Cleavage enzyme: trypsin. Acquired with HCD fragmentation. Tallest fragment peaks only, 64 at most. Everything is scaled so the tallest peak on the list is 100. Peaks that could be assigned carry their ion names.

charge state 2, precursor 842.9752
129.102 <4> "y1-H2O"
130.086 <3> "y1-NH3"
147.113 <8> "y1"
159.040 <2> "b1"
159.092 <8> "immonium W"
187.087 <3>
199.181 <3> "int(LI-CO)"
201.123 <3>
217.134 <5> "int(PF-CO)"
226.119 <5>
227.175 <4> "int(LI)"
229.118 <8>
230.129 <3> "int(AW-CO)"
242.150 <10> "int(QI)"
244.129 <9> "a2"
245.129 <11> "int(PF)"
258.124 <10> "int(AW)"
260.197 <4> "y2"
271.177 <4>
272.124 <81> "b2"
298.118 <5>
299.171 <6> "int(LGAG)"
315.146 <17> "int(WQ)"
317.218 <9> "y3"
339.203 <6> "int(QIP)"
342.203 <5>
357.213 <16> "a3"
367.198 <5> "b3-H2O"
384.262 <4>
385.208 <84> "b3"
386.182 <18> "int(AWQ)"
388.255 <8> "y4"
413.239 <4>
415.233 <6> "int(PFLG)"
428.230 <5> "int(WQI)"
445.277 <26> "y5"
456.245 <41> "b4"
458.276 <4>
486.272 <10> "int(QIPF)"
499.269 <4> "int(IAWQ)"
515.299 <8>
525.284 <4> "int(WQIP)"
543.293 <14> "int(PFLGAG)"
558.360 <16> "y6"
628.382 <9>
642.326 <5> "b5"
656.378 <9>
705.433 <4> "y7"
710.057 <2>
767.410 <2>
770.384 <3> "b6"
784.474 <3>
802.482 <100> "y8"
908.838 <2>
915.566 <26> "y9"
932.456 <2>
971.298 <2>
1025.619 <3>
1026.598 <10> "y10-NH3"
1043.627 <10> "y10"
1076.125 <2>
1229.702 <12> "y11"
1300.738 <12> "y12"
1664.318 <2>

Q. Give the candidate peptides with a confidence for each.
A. [Carbamyl]-DLIAWQIPFLGAGIK 0.99

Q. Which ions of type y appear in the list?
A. y1, y2, y3, y4, y5, y6, y7, y8, y9, y10, y11 and y12.

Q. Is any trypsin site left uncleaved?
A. Count: 0.